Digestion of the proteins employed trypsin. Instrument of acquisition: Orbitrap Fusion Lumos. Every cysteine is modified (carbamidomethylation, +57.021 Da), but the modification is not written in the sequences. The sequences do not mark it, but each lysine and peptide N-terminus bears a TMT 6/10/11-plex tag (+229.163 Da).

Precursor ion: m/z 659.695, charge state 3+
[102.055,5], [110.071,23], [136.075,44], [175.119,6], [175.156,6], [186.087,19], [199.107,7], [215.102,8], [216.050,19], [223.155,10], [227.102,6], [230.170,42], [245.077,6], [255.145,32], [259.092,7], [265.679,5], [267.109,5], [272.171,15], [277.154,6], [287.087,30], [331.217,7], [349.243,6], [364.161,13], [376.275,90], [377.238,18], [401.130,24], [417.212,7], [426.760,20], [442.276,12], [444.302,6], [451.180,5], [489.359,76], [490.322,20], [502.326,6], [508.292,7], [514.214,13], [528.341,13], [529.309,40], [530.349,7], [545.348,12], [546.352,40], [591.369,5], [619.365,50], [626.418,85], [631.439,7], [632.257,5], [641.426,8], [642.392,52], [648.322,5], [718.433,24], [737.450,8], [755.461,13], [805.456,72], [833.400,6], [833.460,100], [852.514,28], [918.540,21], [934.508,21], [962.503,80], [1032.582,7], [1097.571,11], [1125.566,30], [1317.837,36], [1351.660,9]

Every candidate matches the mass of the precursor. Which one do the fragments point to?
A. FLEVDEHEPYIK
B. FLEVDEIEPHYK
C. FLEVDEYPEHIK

C

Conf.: 0.99
Fragment ions: 833.46 b5 | 376.28 y1 | 626.42 y3 | 962.50 b6 | 489.36 y2 | 619.37 b3 | 136.08 immonium Y | 230.17 tag ion | 1125.57 b7 | 852.51 y5 | 718.43 b4 | 110.07 immonium H | 934.51 a6 | 490.32 b2 | 426.76 y5^2+ | 377.24 b1 | 364.16 PEH internal | 755.46 y4 | 1097.57 a7 | 1351.66 b9 | 215.10 VD internal | 737.45 y4-H2O | 508.29 y6^2+ | 199.11 PE-CO internal | 349.24 a1 | 227.10 PE internal | 245.08 DE internal | 591.37 a3 | 102.06 immonium E | 267.11 EH internal